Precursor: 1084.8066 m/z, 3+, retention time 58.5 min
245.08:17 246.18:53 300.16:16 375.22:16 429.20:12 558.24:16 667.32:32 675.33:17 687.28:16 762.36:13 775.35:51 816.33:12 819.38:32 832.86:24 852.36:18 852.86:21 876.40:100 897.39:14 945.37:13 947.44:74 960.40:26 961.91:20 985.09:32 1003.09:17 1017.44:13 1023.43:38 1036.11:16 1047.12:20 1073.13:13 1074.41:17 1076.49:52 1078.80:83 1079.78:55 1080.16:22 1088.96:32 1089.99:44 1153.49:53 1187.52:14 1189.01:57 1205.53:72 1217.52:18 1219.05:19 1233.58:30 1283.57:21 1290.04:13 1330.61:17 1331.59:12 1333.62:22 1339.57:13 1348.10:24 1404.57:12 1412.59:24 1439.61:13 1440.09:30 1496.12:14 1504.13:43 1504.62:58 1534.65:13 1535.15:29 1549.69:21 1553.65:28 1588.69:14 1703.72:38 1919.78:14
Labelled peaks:
- 246.18: y2
- 375.22: y3
- 675.33: y7
- 762.36: y8
- 819.38: y9
- 876.40: y10
- 947.44: y11
- 1076.49: y12
- 1205.53: y13
- 1333.62: y14
- 667.32: y14 2+
- 1549.69: y16
- 775.35: y16 2+
- 832.86: y17 2+
- 897.39: y18 2+
- 961.91: y19 2+
- 1089.99: y21 2+
- 1219.05: y23 2+
- 1283.57: y24 2+
- 1348.10: y25 2+
- 1412.59: y26 2+
- 985.09: y27 3+
- 1534.65: y28 2+
- 1023.43: y28 3+
- 1047.12: y29 3+
- 300.16: b3
- 429.20: b4
- 558.24: b5
- 687.28: b6
- 816.33: b7
- 945.37: b8
- 1074.41: b9
- 1330.61: b11
- 1588.69: b13
- 1703.72: b14
- 852.36: b14 2+
- 1919.78: b16
- 960.40: b16 2+
- 1088.96: b18 2+
- 1153.49: b19 2+
- 1189.01: b20 2+
- 1217.52: b21 2+
- 1439.61: b27 2+
- 1504.13: b28 2+
- 1553.65: b29 2+
- 1187.52: y13-H2O
- 1017.44: y20-NH3 2+
- 1339.57: y25-NH3 2+
- 1078.80: precursor-H2O 3+
- 245.08: internal-DE
- 852.86: b14 2+ M+1
- 1535.15: y28 2+ M+1
Possible identities:
1. LADEEEEEEKKEEDSEKEEAGGSGGGEEVK (prob. 99%)
Formula: C130H206N34O63
Error: +0.6 ppm
Matched intensity: 84%
Backbone bonds with an ion: 24 of 29
Observed mass: 3251.398 Da
Order taken from the database: S15-E16, G24-E27

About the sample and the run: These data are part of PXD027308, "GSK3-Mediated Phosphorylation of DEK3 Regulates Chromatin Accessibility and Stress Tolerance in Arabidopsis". Taxon: Arabidopsis thaliana. The proteins were cleaved with trypsin. The peptide ions were fragmented by HCD; the mass spectrometer was Q Exactive.